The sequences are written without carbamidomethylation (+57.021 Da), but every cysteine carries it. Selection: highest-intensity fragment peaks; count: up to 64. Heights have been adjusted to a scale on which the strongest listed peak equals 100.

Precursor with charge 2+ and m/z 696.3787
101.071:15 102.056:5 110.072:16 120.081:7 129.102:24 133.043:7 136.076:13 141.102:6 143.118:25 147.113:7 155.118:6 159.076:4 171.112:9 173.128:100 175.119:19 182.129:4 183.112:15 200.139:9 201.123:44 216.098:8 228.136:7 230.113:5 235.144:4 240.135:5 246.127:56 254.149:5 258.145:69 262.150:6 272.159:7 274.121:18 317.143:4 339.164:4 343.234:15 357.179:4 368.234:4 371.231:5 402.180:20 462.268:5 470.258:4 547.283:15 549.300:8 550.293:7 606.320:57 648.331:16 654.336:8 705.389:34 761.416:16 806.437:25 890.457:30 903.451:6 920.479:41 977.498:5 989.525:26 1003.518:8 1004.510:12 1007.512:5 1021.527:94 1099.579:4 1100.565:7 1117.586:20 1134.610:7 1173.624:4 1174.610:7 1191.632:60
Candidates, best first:
* TVGITNTVGSSISR: high
Matched intensity: 64% | Observed mass: 1390.743 Da | Residues the ladder does not order: T1-V2, S11-I12
Explained peaks:
101.071 15 unknown
102.056 5 unknown
110.072 16 unknown
120.081 7 unknown
129.102 24 unknown
133.043 7 unknown
136.076 13 unknown
141.102 6 unknown
143.118 25 int GI-CO
147.113 7 unknown
155.118 6 unknown
159.076 4 unknown
171.112 9 int GI
173.128 100 a2
175.119 19 y1
182.129 4 unknown
183.112 15 b2-H2O
200.139 9 unknown
201.123 44 b2
216.098 8 int TN
228.136 7 unknown
230.113 5 unknown
235.144 4 unknown
240.135 5 b3-H2O
246.127 56 unknown
254.149 5 int GIT-H2O
258.145 69 b3
262.150 6 y2
272.159 7 int GIT
274.121 18 unknown
317.143 4 int TNT
339.164 4 unknown
343.234 15 a4
357.179 4 unknown
368.234 4 unknown
371.231 5 b4
402.180 20 unknown
462.268 5 y4
470.258 4 unknown
547.283 15 unknown
549.300 8 y5
550.293 7 unknown
606.320 57 y6
648.331 16 unknown
654.336 8 unknown
705.389 34 y7
761.416 16 unknown
806.437 25 y8
890.457 30 unknown
903.451 6 y9-NH3
920.479 41 y9
977.498 5 unknown
989.525 26 unknown
1003.518 8 y10-H2O
1004.510 12 unknown
1007.512 5 unknown
1021.527 94 y10
1099.579 4 unknown
1100.565 7 unknown
1117.586 20 y11-NH3
1134.610 7 y11
1173.624 4 y12-H2O
1174.610 7 y12-NH3
1191.632 60 y12

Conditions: The origin of the sample is Homo sapiens. The sample: material: liver tissue; method: LC-MS/MS, Q Exactive HF. Fragmentation was carried out by HCD.